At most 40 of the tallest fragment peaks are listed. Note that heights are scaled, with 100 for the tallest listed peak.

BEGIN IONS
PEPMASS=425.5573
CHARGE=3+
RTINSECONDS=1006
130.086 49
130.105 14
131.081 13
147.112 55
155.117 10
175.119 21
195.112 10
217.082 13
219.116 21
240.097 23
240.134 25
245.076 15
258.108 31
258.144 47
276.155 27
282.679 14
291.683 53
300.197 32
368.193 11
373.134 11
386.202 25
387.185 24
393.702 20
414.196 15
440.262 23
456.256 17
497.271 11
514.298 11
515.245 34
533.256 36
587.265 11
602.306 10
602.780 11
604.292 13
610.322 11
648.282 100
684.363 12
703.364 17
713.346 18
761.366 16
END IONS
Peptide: KKQELDEQEK, 0.99
PTMs: none
Molecular formula: C53H91N15O21
Error: -1.0 ppm
Explained intensity: 57%
Backbone bonds with an ion: 5 of 9
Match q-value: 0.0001
From protein: Structural maintenance of chromosomes flexible hinge domain-containing protein 1 (Smchd1, Q6P5D8)
Location: 1942-1951
Taxon: Mus musculus
Stretches of unproven order: K1-E4, E7-Q8
Assignments: 130.086: y1-NH3, 147.112: y1, 217.082: internal-DE-CO, 240.097: internal-QE-H2O, 245.076: internal-DE, 258.108: internal-QE, 258.144: y2-H2O, 276.155: y2, 373.134: internal-DEQ, 386.202: y3-H2O, 387.185: y3-NH3, 497.271: b4-NH3, 514.298: b4, 515.245: y4-H2O, 533.256: y4, 648.282: y5, 761.366: y6

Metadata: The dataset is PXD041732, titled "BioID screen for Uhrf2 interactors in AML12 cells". Taxon: Mus musculus. Experimental condition: strain: AML12; material: hepatocyte cell line cells; genotype: doxycycline-inducible Uhrf2-BioID; treatment: doxycycline + MG-132; dose: doxycycline 10 ug/ml, MG-132 5 uM; medium: DMEM, 10% FBS, 1% penicillin/streptomycin, 50 uM biotin; extract: streptavidin pull-down of biotinylated proteins. Digestion was done with trypsin. MS instrument: Q Exactive HF.